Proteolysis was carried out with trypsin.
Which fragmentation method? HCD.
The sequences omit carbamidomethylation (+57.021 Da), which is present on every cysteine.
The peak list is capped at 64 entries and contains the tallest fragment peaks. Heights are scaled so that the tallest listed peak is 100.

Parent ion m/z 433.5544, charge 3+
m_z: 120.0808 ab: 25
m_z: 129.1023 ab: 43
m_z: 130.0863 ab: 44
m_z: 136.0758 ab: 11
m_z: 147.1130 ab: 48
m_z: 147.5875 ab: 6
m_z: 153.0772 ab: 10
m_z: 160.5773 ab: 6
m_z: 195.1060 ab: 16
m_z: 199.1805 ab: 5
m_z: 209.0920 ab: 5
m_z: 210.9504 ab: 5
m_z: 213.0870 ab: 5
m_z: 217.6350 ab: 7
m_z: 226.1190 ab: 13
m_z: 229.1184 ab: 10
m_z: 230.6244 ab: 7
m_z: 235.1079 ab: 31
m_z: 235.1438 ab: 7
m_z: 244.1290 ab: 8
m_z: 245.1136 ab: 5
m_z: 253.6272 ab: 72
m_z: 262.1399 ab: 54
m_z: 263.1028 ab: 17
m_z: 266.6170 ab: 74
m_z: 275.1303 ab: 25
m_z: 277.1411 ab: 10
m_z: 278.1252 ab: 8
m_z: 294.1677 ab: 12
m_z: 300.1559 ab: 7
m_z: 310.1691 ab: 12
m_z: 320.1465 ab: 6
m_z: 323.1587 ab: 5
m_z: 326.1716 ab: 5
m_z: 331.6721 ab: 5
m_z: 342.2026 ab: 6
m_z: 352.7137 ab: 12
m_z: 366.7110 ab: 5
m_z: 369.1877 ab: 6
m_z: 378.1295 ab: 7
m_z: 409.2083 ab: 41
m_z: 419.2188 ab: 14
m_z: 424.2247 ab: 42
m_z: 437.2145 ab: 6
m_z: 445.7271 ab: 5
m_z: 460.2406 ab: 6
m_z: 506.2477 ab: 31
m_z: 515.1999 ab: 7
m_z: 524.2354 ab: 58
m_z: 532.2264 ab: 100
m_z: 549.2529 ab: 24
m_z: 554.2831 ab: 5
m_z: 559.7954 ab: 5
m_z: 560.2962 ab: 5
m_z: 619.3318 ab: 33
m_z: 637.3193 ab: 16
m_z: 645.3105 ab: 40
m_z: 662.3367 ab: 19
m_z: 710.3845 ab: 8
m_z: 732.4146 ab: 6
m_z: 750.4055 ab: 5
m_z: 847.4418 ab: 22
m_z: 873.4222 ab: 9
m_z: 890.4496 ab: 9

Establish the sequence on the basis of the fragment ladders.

Neutral mass 1297.641 Da (precursor m/z 433.5544, 3+).

y series (read from the C-terminus; start 19.018, water plus a proton):
y1 147.1130: +128.0952 = K
y2 262.1399: +115.0269 = D
y3 409.2083: +147.0684 = F
y4 524.2354: +115.0271 = D
y5 637.3193: +113.0839 = L/I
y6 750.4055: +113.0862 = L/I
Subtracting the last y ion from MH+: 548.24 = residues left unassigned

The b series is read from the N-terminus and starts from a proton (1.007):
b ion 549.2529: +548.2456 = residues left unassigned
b ion 662.3367: +113.0838 = L/I
b ion 890.4496: +228.1129 = a gap that may be D + L/I, or E + V, or M + P (this step gives no order)
Remaining mass between the last b ion and MH+ - H2O: 390.19 = residues left unassigned

Reading, N- to C-terminus: {548.2456}LLDFDK (unresolved stretches are given as masses). L = Leu or Ile.

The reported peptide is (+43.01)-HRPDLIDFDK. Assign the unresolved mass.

(+43.01)-HRPD accounts for the 548.2456 gap (calc. 548.246).
Calculated mass 1297.641 Da; observed 1297.641 Da.

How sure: secure, 99%
Peak identities: {"120.08": "Imm-F", "129.10": "y1-H2O", "130.09": "y1-NH3", "147.11": "y1", "153.08": "a1", "160.58": "b2-NH3²⁺", "213.09": "int(PD)", "229.12": "int(DL)", "235.11": "int(DF-CO)", "244.13": "y2-H2O", "245.11": "y2-NH3", "262.14": "y2", "263.10": "int(DF)", "266.62": "b4-NH3²⁺", "275.13": "b4²⁺", "320.15": "b2-NH3", "323.16": "b5-NH3²⁺", "326.17": "int(PDL)", "331.67": "b5²⁺", "342.20": "int(DLI)", "369.19": "int(RPD)", "378.13": "int(DFD)", "409.21": "y3", "437.21": "b7-NH3²⁺", "445.73": "b7²⁺", "524.24": "y4", "532.23": "b4-NH3", "549.25": "b4", "554.28": "int(PDLID)", "559.80": "y9²⁺", "560.30": "y9²⁺ 13C", "637.32": "y5", "645.31": "b5-NH3", "662.34": "b5", "750.41": "y6", "873.42": "b7-NH3", "890.45": "b7"}